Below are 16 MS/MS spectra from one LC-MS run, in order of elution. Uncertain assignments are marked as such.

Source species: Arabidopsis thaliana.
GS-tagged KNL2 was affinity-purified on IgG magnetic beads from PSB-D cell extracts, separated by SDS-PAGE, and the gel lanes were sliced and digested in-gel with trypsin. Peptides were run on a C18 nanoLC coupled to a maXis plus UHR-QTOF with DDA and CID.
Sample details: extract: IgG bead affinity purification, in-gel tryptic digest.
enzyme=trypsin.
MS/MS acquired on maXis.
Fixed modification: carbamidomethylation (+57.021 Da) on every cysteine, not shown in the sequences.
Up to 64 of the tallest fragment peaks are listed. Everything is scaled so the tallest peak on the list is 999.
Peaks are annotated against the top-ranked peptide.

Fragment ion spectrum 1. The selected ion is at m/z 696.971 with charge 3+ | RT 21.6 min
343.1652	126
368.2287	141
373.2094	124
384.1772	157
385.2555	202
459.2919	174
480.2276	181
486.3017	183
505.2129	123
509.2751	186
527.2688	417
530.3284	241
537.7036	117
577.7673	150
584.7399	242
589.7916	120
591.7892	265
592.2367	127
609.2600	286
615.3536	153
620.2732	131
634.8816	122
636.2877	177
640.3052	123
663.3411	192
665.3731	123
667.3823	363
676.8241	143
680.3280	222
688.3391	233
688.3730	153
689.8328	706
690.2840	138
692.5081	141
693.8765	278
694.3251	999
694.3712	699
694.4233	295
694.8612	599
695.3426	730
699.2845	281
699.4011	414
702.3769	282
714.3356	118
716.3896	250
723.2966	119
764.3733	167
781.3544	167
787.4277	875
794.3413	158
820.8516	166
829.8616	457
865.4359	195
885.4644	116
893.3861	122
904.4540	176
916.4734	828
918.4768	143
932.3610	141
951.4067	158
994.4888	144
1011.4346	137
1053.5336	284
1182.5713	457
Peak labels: {"y4": 459.2919, "y5": 530.3284, "y7": 702.3769, "y8": 865.4359, "y9": 994.4888, "y14(2+)": 794.3413, "y15(2+)": 829.8616, "b9": 932.3610, "y15-H2O(2+)": 820.8516}
Putative peptide: TSNQAADDEYEYGDAPSKK 0.90

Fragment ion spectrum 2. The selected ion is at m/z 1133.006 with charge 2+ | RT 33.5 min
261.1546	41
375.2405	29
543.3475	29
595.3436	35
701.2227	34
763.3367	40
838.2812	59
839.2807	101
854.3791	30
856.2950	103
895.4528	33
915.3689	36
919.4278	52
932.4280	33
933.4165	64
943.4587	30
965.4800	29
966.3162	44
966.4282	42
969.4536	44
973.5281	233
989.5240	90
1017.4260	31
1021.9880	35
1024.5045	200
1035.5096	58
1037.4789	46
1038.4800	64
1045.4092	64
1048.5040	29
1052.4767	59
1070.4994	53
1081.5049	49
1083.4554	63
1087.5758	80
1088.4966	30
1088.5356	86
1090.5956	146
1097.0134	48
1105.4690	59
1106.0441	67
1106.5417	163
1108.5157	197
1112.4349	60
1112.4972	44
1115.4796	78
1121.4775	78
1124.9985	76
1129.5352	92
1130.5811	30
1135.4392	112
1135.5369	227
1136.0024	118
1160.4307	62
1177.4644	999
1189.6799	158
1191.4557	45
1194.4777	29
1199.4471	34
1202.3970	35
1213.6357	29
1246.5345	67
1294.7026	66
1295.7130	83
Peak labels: {"y2": 261.1546, "y10": 1035.5096, "y11": 1106.5417, "y11-H2O": 1088.5356}
Putative peptide: ENGASNASDQNAAMADSSVALNK 0.60

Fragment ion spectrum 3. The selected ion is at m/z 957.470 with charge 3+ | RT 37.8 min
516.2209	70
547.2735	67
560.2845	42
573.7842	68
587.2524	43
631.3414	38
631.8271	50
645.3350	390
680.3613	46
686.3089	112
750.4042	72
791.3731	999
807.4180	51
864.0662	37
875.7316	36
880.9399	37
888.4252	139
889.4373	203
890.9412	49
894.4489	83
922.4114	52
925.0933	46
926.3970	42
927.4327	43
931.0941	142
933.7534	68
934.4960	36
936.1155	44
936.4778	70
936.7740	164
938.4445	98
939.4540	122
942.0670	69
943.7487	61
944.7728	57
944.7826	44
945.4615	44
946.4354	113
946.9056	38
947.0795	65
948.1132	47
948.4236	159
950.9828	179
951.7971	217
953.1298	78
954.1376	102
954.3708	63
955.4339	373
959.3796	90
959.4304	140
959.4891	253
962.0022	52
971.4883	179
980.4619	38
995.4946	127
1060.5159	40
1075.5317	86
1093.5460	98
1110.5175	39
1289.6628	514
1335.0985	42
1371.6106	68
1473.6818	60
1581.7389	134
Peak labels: {"y8": 750.4042, "y10": 894.4489, "y11": 995.4946, "y12": 1110.5175, "y14": 1371.6106, "y14(2+)": 686.3089, "y16": 1581.7389, "y16(2+)": 791.3731, "y18(2+)": 889.4373, "b10": 1093.5460, "b10(2+)": 547.2735, "b12": 1289.6628, "b12(2+)": 645.3350, "b15(2+)": 807.4180, "b16(2+)": 880.9399, "b17(2+)": 938.4445, "b10-H2O": 1075.5317, "b18-NH3(2+)": 980.4619, "precursor-NH3(3+)": 951.7971, "int(PINM[+15.9949]D)": 587.2524}
Putative peptide: LFAIHHDSATPVPINM[+15.9949]DTGSSSSGITAK 0.90

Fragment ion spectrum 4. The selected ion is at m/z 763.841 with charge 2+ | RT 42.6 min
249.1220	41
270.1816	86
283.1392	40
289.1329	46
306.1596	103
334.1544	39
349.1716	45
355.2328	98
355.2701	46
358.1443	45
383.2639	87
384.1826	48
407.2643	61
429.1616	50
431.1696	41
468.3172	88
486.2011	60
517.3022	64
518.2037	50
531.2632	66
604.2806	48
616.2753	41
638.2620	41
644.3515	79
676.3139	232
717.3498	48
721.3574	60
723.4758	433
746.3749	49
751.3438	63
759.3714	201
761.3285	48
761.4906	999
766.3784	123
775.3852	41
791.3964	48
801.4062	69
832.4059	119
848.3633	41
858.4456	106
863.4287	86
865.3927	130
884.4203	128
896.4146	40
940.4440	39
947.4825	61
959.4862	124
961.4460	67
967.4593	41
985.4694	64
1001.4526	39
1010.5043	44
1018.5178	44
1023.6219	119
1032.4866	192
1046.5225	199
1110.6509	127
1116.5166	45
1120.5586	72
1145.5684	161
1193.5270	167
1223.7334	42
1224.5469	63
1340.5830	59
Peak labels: {"y3": 349.1716, "y7": 751.3438, "y8": 865.3927, "y11": 1193.5270, "y12": 1340.5830, "b2": 334.1544, "y8-NH3": 848.3633, "b3-NH3": 431.1696, "a2": 306.1596}
Putative peptide: WFNDVNSSDISDK 0.90
Apparently also in the isolation window: AASALSSNVPPVVLAK, 2+, precursor 762.44. Ions: y7 723.4758, b9 801.4062, y10 1023.6219, y11 1110.6509, y12 1223.7334

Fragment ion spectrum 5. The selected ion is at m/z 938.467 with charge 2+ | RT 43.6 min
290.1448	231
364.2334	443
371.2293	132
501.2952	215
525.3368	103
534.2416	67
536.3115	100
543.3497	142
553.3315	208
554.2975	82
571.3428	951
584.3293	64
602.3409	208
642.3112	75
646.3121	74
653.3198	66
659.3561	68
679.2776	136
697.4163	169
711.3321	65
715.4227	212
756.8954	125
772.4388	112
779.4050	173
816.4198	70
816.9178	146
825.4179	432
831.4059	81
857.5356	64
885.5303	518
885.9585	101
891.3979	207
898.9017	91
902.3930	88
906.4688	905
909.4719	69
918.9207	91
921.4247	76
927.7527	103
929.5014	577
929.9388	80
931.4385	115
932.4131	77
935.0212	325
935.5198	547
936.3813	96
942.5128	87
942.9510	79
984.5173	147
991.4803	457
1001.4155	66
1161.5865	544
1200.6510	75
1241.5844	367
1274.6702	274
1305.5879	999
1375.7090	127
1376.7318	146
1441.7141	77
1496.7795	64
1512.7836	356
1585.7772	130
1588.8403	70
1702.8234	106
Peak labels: {"y2": 290.1448, "y8": 891.3979, "y12": 1305.5879, "b3": 371.2293, "b5": 571.3428, "y12-CH4SO": 1241.5844, "y14-CH4SO": 1441.7141, "b5-H2O": 553.3315, "a5": 543.3497, "precursor-CH4SO(2+)": 906.4688, "precursor-NH3(2+)": 929.9388}
Putative peptide: KLESLPAM[+15.9949]VGGVWSDDR 0.90
Apparently also in the isolation window: ILHHTIGLPDFSQELR, 2+, precursor 938.50. Ions: b3 364.2334, b4 501.2952, b5 602.3409, b6 715.4227, y6 779.4050, b8 885.5303, y8 991.4803, y10 1161.5865, y11 1274.6702, y13 1512.7836

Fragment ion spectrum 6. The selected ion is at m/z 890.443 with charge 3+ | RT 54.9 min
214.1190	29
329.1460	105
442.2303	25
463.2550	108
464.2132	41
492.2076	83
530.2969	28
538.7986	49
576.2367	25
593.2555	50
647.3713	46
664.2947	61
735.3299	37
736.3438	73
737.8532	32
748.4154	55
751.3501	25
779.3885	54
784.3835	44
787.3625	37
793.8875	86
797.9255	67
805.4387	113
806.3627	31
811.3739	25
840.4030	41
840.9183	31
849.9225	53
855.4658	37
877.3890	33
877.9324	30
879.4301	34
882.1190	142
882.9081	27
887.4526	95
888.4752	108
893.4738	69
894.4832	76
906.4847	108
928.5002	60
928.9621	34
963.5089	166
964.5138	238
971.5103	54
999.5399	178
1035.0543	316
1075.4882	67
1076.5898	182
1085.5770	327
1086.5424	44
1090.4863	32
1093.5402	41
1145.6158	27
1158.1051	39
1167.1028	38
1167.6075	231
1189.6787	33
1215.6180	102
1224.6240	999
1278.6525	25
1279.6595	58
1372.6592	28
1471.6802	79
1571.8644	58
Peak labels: {"y10": 971.5103, "y11": 1086.5424, "y17(2+)": 797.9255, "b9": 1075.4882, "y23-H2O(2+)": 1167.6075, "b12-CH4SO": 1278.6525}
Putative peptide: EGMM[+15.9949]LQQQLPLGAGLDGPQTAAAVEK 0.35; EGM[+15.9949]MLQQQLPLGAGLDGPQTAAAVEK 0.25
Positional isomers that this scan does not fully resolve.

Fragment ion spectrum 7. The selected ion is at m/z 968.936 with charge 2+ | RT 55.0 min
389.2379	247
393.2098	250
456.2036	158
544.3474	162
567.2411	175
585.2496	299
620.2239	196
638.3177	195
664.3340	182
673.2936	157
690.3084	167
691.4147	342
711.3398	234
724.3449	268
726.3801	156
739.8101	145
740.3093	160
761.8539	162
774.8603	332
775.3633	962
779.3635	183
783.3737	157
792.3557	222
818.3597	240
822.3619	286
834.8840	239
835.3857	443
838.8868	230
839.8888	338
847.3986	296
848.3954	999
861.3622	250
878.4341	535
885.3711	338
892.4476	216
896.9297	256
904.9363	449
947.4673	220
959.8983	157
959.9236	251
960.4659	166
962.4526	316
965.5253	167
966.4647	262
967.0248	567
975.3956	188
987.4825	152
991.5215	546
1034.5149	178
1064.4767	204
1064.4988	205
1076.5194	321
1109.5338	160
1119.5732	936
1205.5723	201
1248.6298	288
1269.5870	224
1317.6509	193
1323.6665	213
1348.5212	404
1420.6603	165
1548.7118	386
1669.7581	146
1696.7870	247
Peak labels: {"y3": 389.2379, "y8": 947.4673, "y9": 1076.5194, "y11": 1317.6509, "b5": 620.2239, "b7": 861.3622, "b11": 1348.5212, "precursor-H2O(2+)": 959.9236}
Putative peptide: DELDM[+15.9949]LQEENDSILEK 0.90

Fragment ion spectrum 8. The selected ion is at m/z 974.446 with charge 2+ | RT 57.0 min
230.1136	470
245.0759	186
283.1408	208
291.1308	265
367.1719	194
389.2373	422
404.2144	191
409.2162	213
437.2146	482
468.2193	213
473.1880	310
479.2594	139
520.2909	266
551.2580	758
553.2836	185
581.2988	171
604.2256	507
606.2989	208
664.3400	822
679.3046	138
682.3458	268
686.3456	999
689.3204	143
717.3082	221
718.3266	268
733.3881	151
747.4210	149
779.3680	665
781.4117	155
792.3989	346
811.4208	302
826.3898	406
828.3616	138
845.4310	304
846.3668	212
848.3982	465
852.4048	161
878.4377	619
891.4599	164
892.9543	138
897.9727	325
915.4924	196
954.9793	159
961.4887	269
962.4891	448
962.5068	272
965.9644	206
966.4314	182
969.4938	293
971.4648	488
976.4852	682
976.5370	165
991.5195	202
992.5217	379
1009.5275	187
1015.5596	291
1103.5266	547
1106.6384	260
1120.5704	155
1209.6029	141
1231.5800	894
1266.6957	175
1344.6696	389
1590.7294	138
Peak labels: {"y3": 389.2373, "y7": 845.4310, "y9": 1103.5266, "y10": 1231.5800, "y11": 1344.6696, "y13": 1590.7294, "y14(2+)": 852.4048, "b2": 245.0759, "b4": 473.1880, "b5": 604.2256, "b6": 717.3082}
Putative peptide: DELDMLQEENENVLEK 0.99

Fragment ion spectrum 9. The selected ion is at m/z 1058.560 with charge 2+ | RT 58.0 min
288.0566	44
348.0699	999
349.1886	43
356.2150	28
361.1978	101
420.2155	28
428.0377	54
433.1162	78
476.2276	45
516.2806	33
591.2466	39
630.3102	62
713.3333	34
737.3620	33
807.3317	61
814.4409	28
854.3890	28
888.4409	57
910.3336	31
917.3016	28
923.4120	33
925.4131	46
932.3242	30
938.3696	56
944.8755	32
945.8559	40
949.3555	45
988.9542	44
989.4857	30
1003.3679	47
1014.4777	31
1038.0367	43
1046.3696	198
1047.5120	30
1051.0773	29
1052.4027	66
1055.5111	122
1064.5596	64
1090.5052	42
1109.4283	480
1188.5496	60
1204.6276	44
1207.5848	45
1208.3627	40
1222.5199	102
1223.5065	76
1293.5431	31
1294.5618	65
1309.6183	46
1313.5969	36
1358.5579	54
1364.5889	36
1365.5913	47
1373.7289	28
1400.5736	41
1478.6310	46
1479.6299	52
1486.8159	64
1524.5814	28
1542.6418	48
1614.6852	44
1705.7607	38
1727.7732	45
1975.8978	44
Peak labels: {"y9": 989.4857, "y13": 1373.7289, "y14": 1486.8159, "b6": 630.3102, "b8": 814.4409}
Putative peptide: KASLDDLAVLTGAEVISEER 0.60

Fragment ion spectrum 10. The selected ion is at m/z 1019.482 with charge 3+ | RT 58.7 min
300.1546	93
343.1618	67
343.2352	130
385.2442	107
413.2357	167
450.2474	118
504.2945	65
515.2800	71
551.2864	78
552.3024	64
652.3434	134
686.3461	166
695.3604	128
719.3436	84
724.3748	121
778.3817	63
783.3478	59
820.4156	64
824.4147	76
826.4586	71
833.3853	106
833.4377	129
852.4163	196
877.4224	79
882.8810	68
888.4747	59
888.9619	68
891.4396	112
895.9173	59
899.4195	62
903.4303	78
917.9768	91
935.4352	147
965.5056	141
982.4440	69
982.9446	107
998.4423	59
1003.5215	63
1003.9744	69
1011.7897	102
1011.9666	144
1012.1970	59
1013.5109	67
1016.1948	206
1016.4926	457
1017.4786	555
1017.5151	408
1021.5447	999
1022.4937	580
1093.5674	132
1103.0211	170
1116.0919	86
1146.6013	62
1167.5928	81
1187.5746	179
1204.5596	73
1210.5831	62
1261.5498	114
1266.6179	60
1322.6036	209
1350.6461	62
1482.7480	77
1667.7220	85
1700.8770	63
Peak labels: {"y3": 450.2474, "y4": 551.2864, "y5": 652.3434, "y7": 852.4163, "y8": 965.5056, "y9": 1093.5674, "y12(2+)": 695.3604, "y16(2+)": 935.4352, "y23(2+)": 1322.6036, "b3": 300.1546, "b4": 413.2357, "b8": 903.4303, "b11": 1187.5746, "b12": 1350.6461, "b15": 1667.7220, "y10-H2O": 1146.6013, "y12-H2O(2+)": 686.3461, "a4": 385.2442}
Putative peptide: LEGIPM[+15.9949]M[+15.9949]VQGVYSDDPQAQLEATTQFR 0.90

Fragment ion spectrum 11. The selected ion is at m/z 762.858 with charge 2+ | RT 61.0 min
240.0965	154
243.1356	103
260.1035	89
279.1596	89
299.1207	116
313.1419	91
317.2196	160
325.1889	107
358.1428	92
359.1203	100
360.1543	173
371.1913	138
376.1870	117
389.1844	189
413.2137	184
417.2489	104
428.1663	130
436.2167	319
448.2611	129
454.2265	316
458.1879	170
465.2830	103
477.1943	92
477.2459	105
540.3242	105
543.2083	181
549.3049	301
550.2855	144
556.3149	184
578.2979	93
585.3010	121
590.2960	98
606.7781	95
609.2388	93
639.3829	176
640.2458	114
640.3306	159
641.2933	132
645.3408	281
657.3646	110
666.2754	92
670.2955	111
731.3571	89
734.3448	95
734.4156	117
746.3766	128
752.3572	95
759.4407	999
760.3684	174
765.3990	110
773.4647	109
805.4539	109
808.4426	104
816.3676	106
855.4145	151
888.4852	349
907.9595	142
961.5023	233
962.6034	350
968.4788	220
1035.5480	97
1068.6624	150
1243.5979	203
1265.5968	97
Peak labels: {"y3": 317.2196, "y4": 448.2611, "y5": 549.3049, "y7": 759.4407, "y8": 888.4852, "y9": 1035.5480, "y11": 1265.5968, "b3": 260.1035, "int(GADD)": 359.1203, "int(PLTMI)": 556.3149}
Putative peptide: MGADDFEPLTMIGK 0.99

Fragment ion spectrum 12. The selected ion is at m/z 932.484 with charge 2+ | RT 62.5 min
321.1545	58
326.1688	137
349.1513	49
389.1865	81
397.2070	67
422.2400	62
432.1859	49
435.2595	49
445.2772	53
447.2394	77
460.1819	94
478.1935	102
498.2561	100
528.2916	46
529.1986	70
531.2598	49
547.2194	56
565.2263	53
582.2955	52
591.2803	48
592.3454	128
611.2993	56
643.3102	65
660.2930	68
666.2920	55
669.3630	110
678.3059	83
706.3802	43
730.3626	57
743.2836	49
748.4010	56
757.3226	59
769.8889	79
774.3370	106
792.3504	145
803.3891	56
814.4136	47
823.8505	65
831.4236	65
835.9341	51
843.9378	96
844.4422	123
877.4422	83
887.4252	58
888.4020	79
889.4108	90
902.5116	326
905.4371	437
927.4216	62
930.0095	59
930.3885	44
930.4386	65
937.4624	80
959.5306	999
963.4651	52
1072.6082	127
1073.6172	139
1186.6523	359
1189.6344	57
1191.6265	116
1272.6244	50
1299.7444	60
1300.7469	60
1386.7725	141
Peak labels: {"y4": 445.2772, "y5": 592.3454, "y8": 902.5116, "y9": 959.5306, "y10": 1072.6082, "y11": 1186.6523, "y12": 1299.7444, "y13": 1386.7725, "b4": 349.1513, "b5": 478.1935, "b6": 565.2263, "b7": 678.3059, "b8": 792.3504, "b9": 905.4371, "b13": 1272.6244, "b5-H2O": 460.1819, "b6-H2O": 547.2194, "b7-H2O": 660.2930, "b8-H2O": 774.3370, "b9-H2O": 887.4252, "b9-NH3": 888.4020, "a4": 321.1545, "a9": 877.4422, "y10 M+1": 1073.6172, "y12 M+1": 1300.7469}
Putative peptide: SGGFESLNLGPNVFNAIK 0.99

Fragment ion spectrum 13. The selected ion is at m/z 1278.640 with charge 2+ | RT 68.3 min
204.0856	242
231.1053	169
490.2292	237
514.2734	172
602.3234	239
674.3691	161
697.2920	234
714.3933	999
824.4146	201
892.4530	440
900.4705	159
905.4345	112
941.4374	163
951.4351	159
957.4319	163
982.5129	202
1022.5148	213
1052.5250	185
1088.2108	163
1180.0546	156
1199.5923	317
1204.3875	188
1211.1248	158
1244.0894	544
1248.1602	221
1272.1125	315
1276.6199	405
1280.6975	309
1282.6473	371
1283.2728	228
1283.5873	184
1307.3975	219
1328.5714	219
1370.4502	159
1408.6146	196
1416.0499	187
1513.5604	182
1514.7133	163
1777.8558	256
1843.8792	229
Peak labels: {"y7": 714.3933, "y8": 900.4705, "b9": 824.4146, "b11": 1052.5250, "b12": 1199.5923}
Putative peptide: ALAEEPGGVDLFLTNEWPAGVTNR 0.60

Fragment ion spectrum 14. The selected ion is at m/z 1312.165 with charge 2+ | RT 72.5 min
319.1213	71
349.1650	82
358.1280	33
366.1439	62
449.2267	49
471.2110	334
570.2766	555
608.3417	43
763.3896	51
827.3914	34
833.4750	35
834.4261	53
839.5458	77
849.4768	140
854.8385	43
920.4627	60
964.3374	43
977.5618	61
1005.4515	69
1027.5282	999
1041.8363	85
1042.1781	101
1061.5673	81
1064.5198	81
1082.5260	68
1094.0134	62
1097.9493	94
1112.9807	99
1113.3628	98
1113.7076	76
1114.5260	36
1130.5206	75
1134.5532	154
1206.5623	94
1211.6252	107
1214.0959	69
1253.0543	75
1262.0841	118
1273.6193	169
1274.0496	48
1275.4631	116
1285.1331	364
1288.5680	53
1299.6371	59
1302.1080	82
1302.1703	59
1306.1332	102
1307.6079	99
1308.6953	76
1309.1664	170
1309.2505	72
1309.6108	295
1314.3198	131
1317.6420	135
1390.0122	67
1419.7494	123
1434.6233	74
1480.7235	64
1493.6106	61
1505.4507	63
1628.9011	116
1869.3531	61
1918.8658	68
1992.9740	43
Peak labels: {"y9": 1005.4515, "y20(2+)": 1027.5282, "b3": 358.1280, "b4": 471.2110, "b5": 570.2766, "b10": 1064.5198, "int(PPATQL)": 608.3417}
Putative peptide: [+42.0106]-ADEIVPPATQLAAVSLENDGSTVQR 0.60

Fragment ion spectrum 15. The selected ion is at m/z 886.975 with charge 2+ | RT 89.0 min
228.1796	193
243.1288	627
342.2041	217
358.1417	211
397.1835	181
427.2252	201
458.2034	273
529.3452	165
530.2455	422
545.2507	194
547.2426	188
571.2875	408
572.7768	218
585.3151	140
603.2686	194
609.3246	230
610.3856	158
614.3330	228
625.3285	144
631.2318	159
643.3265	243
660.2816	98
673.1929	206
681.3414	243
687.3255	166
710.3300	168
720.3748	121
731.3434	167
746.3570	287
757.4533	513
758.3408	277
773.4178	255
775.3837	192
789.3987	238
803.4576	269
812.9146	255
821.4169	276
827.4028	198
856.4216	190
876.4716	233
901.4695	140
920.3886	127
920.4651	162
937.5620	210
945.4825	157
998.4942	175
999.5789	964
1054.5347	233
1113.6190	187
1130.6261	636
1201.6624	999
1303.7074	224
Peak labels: {"y4": 529.3452, "y6": 757.4533, "y8": 999.5789, "y9": 1130.6261, "y10": 1201.6624, "b3": 342.2041, "b6": 643.3265, "y9-NH3": 1113.6190, "y14-H2O(2+)": 821.4169, "b6-H2O": 625.3285, "b9-H2O": 998.4942}
Putative peptide: LDIETAMLELDQILR 0.90

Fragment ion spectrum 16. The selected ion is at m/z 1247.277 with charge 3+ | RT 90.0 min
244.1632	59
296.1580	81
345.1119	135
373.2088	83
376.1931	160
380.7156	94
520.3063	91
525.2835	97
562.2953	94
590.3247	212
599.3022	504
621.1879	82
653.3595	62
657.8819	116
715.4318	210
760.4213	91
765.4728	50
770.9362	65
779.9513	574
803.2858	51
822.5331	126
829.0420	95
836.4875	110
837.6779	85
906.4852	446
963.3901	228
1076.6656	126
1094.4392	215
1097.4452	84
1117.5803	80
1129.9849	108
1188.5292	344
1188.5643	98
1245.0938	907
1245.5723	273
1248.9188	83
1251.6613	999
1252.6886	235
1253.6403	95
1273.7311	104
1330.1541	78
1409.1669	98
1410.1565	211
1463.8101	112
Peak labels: {"y2": 244.1632, "y3": 373.2088, "y5": 599.3022, "y8": 906.4852, "y11": 1251.6613, "y13": 1463.8101, "b9": 963.3901, "b10": 1094.4392}
Putative peptide: ESSDDQSTIMPEEVAVEAVTSAVLPTFPPLPEEPK 0.60